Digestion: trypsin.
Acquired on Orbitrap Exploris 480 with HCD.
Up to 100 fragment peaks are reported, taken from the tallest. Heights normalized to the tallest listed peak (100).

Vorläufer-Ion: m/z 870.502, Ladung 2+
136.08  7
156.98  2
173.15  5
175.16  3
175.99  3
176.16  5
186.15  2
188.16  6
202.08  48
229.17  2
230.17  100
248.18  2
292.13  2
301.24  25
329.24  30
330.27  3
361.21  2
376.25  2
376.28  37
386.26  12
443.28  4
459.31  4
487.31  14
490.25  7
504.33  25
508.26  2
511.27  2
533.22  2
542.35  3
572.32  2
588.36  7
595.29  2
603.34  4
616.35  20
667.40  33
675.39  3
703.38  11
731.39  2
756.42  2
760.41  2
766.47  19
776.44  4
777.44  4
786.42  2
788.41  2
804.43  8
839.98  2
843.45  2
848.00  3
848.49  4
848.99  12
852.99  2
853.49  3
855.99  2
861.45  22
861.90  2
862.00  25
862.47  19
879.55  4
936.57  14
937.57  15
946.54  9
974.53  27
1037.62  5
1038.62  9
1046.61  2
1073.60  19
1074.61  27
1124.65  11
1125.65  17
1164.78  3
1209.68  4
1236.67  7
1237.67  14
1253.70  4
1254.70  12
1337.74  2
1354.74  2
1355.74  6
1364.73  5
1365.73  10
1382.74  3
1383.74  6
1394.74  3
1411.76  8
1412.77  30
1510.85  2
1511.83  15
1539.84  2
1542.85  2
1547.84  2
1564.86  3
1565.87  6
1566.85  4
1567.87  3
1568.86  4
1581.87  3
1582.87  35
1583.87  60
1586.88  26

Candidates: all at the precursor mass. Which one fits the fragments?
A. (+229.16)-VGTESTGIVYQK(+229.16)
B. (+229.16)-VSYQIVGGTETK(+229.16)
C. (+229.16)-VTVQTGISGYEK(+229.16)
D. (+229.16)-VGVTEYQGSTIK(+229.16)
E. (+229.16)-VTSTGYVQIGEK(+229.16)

Option A. Matched b and y fragment ions: 22 for A, 4 for B, 4 for C, 6 for D and 5 for E.

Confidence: confident
Ion assignments: 376.28 is y1 | 504.33 is y2 | 667.40 is y3 | 766.47 is y4 | 879.55 is y5 | 936.57 is y6 | 1037.62 is y7 | 1124.65 is y8 | 1253.70 is y9 | 1354.74 is y10 | 1411.76 is y11 | 329.24 is b1 | 386.26 is b2 | 487.31 is b3 | 616.35 is b4 | 703.38 is b5 | 804.43 is b6 | 861.45 is b7 | 974.53 is b8 | 1073.60 is b9 | 1236.67 is b10 | 1364.73 is b11 | 1394.74 is y11-NH3 | 786.42 is b6-H2O | 843.45 is b7-H2O | 301.24 is a1 | 459.31 is a3 | 588.36 is a4 | 675.39 is a5 | 776.44 is a6 | 946.54 is a8 | 136.08 is imm(Y) | 230.17 is cleaved tag | 937.57 is y6 M+1